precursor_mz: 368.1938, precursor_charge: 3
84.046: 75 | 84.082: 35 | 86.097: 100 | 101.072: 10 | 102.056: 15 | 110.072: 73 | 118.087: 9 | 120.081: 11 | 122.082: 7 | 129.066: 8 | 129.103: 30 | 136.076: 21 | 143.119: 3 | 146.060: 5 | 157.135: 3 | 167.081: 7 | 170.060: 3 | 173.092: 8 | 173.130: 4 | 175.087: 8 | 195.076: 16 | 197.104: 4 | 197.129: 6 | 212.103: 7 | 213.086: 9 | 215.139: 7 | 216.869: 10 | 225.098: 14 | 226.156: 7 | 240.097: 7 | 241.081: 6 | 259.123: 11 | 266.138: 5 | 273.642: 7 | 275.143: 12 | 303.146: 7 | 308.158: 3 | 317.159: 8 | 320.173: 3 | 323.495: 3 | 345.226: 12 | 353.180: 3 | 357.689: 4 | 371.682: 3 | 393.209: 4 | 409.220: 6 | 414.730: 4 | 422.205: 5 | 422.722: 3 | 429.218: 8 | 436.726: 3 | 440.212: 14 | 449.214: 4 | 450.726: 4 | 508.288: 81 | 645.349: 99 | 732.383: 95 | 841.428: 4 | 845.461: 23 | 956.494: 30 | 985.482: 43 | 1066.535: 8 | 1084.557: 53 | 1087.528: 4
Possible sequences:
* QELSHYRAV [99%]
Modifications: none
Elemental formula: C48H75N15O15
Mass error: +2.6 ppm
Explained intensity: 68%
Bond coverage: 6 of 8
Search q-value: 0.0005
Protein match: D site-binding protein (DBP, Q10586)
Organism: Homo sapiens
Neutral mass: 1101.560 Da
Stretches of unproven order: Q1-E2, R7-A8
Ions assigned:
  84.046 immonium E-H2O
  86.097 immonium L/I
  101.072 a1
  102.056 immonium E
  110.072 immonium H
  118.087 y1
  136.076 immonium Y
  197.104 internal SH-CO
  225.098 internal SH
  240.097 b2-H2O
  241.081 b2-NH3
  320.173 internal YR
  345.226 y3
  353.180 b3-H2O
  357.689 y6-H2O++
  440.212 b4-H2O
  449.214 b7-NH3++
  508.288 y4
  645.349 y5
  732.383 y6
  845.461 y7
  956.494 y8-H2O
  985.482 b8

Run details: The sample comes from Homo sapiens. Sample conditions: extract: MHC class I immunoprecipitated peptides. Protease: none. MS/MS acquired on orbitrap.